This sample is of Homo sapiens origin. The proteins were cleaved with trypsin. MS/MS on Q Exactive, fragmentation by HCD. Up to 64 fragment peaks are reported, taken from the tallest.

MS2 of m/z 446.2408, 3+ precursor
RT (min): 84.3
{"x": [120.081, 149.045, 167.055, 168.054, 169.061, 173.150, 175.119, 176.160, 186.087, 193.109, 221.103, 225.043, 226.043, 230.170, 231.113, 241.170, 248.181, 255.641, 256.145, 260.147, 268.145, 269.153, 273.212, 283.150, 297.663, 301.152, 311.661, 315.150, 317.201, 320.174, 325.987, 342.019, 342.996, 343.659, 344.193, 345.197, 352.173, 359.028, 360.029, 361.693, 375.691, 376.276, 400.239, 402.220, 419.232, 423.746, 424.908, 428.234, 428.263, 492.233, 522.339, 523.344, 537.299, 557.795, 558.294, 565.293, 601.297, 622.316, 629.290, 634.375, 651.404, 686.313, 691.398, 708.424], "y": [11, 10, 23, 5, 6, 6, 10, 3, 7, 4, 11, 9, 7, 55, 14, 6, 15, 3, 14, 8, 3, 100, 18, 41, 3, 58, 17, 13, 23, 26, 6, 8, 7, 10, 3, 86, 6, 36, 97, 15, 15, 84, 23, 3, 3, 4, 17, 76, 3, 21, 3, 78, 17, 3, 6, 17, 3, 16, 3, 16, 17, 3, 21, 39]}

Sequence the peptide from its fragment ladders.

Converting the precursor at m/z 446.2408 (3+) to neutral mass gives 1335.701 Da.

In the y series, reading runs from the C-terminus and begins at water plus a proton (19.018):
y1 376.276: +357.258 = K(+229.16)
y2 523.344: +147.068 = F
y3 651.404: +128.060 = Q
y4 708.424: +57.020 = G
Last y ion to whole peptide (MH+): 628.28 = a gap of unknown composition

The b series goes from the N-terminus, and its starting value is a proton (1.007):
b1 345.197: +344.190 = D with the terminal +229.16
b2 492.233: +147.036 = M(+15.99)
b3 629.290: +137.057 = H
b4 686.313: +57.023 = G
MH+ minus water minus the last b ion: 632.38 = a gap of unknown composition

For the matched peptide, (+229.16)-DM(+15.99)HGQFK(+229.16), the calculated mass is 1335.701 Da.

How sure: confident, 99%
Assigned peaks: 120.081 is immonium F, 230.170 is cleaved tag, 315.150 is b3^2, 317.201 is a1, 343.659 is b4^2, 345.197 is b1, 376.276 is y1, 424.908 is precursor-CH4SO^3, 428.234 is b2-CH4SO, 492.233 is b2, 523.344 is y2, 565.293 is b3-CH4SO, 601.297 is a3, 622.316 is b4-CH4SO, 629.290 is b3, 634.375 is y3-NH3, 651.404 is y3, 686.313 is b4, 691.398 is y4-NH3, 708.424 is y4